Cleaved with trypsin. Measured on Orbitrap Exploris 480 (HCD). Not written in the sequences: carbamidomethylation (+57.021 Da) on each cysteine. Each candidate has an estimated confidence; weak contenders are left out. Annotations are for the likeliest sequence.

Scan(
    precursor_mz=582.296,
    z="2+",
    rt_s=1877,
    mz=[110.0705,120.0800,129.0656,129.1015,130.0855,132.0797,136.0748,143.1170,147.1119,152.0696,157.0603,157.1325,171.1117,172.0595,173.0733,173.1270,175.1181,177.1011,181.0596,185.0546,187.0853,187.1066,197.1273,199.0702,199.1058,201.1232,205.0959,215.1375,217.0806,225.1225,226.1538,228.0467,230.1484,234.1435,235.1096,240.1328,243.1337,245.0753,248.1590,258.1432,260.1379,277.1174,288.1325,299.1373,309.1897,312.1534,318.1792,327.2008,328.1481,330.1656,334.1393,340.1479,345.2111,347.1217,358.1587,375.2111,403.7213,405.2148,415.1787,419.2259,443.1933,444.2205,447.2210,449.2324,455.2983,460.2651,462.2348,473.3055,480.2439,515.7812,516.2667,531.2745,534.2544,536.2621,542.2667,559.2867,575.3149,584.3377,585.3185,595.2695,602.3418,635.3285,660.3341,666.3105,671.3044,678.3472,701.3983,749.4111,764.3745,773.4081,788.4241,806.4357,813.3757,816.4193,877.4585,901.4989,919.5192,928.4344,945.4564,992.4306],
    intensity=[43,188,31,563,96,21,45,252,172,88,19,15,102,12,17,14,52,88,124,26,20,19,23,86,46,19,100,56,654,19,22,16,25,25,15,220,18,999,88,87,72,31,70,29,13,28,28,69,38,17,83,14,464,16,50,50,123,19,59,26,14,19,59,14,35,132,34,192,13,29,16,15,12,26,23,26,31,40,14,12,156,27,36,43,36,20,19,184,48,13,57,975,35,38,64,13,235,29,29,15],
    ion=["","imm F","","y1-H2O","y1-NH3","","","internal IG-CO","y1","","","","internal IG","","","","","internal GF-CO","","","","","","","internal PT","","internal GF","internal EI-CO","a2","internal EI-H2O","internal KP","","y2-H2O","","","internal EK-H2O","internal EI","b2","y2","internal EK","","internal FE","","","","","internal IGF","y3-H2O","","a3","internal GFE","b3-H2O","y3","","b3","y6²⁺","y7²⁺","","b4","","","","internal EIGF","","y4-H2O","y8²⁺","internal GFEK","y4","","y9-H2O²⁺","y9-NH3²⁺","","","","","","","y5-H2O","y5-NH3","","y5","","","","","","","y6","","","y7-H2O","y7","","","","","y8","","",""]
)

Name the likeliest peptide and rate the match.
* DEIGFEKPTK [firm, 99%]

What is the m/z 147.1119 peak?
m/z 147.1119 is labelled y1, which refers to the last residue (K), charge 1+.

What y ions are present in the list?
y1, y2, y3, y4, y5, y6, y7 and y8.

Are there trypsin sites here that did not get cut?
It has none.

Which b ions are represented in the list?
b2, b3 and b4.